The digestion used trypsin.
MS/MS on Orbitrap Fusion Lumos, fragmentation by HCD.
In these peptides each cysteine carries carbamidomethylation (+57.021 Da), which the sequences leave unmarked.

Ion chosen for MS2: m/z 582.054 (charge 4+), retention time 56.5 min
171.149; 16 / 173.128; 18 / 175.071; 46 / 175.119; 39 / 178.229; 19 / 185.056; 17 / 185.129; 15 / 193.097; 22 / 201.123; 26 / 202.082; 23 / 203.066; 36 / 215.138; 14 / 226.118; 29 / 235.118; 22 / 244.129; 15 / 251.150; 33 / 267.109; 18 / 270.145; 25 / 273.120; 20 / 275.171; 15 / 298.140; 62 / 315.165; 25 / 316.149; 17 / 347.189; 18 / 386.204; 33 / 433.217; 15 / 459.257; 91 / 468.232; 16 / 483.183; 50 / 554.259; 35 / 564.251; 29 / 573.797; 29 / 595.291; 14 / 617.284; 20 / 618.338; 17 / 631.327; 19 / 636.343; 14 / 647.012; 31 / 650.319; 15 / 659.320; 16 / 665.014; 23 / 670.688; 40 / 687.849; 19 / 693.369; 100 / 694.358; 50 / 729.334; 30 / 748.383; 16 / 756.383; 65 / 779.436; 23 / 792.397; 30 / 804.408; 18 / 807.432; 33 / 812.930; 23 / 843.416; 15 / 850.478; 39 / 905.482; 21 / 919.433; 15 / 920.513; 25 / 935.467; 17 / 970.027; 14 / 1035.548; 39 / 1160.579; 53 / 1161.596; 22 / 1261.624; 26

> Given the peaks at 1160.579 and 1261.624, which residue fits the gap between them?
The gap amounts to 101.045; the matching residue is threonine (T) at residue mass 101.048.

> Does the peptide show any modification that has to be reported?
No.

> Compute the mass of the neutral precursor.
The value is 2324.187 Da, the product of (m/z − 1.00728) and 4.

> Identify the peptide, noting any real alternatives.
DSLASNIIHLTPQNQPHPSAGK
Conf.: 0.99

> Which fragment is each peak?
173.128: SL-CO internal; 175.071: a2; 185.056: b2-H2O; 185.129: LA internal; 201.123: SL internal; 202.082: SN internal; 203.066: b2; 215.138: LT internal; 226.118: PQ internal; 235.118: PH internal; 251.150: IH internal; 273.120: ASN internal; 275.171: y3; 298.140: b3-H2O; 315.165: SNI internal; 316.149: b3; 347.189: y7^2+; 386.204: LASN internal; 459.257: y5; 468.232: y9^2+; 631.327: y12^2+; 647.012: y18^3+; 670.688: y19^3+; 687.849: y13^2+; 693.369: y7; 756.383: y14^2+; 804.408: y8-NH3; 812.930: y15^2+; 935.467: y9; 970.027: y18^2+; 1160.579: y11; 1261.624: y12

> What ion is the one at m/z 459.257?
m/z 459.257 represents y5, namely the last 5 residues (PSAGK), charge 1+.

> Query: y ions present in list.
y3, y5, y7, y9, y11, y12, y13, y14, y15, y18 and y19.